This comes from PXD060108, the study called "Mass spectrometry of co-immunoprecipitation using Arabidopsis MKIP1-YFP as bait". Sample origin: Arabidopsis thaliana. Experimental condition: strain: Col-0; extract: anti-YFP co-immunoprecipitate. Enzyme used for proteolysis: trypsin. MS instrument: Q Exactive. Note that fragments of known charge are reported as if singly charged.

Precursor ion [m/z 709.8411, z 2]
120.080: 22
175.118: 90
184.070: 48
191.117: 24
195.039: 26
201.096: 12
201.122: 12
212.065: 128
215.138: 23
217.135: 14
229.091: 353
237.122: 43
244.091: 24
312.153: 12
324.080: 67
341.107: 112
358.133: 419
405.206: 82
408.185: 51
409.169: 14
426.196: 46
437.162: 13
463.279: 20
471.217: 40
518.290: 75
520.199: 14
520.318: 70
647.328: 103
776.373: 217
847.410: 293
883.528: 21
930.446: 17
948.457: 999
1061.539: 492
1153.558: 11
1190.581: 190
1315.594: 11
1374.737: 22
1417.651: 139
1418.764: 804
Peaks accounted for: 175.118 y1, 405.206 y3, 518.290 y4, 647.328 y5, 776.373 y6, 847.410 y7, 948.457 y8, 1061.539 y9, 1190.581 y10, 229.091 b2, 358.133 b3, 471.217 b4, 930.446 y8-H2O, 212.065 b2-NH3, 341.107 b3-NH3, 201.096 a2, 215.138 internal-IT, 244.091 internal-NE
Rank 1: NNEITAEEITER
How sure: firm, 99%
Close rivals: none found
Calculated mass: 1417.6685 Da
Matched intensity: 71%